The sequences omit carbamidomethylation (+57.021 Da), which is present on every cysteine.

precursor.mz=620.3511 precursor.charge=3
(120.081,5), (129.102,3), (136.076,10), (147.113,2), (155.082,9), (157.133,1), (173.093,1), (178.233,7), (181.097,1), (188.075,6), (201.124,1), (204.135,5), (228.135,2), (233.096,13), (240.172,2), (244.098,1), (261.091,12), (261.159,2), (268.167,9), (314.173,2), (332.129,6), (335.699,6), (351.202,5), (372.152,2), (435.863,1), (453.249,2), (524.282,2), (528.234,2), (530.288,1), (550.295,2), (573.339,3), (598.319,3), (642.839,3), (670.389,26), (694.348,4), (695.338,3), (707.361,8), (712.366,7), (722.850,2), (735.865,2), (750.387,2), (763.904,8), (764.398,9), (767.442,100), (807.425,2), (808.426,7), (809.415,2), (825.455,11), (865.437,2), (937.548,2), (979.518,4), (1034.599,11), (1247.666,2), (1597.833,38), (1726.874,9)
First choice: QLVQENIPGLPPGGGLAAK
Confidence: 0.99
Other candidates: none
PTMs: none | Monoisotopic mass: 1858.0312 Da | Error: +0.1 ppm | Matched intensity: 55% | Bond coverage: 9 of 18 | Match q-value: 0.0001 | Residues whose order the peaks leave open: Q1-E5, G13-A18
Marked peaks:
129.102: y1-18
147.113: y1
155.082: int(PG)
201.124: y2-17
228.135: int(VQ)
268.167: int(IPG)
335.699: y8^2
372.152: int(QEN)
453.249: int(PGGGLA)
573.339: y7
598.319: b5
670.389: y8
694.348: b6-18
695.338: b6-17
712.366: b6
767.442: y9
808.426: b7-17
825.455: b7
937.548: y11
979.518: b9
1034.599: y12

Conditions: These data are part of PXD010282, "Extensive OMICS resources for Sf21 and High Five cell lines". The study's record names Spodoptera frugiperda and Trichoplusia ni. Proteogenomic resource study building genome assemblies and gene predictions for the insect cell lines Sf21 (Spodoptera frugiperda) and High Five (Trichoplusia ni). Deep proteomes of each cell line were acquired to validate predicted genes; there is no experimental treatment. Sample conditions: strain: High Five; material: cells; extract: tryptic peptides, high pH reversed-phase prefractionated; method: MaxQuant Andromeda peak list, HCD FTMS. enzyme=trypsin. Fragment peaks have been charge-reduced to 1+ wherever their charge could be determined.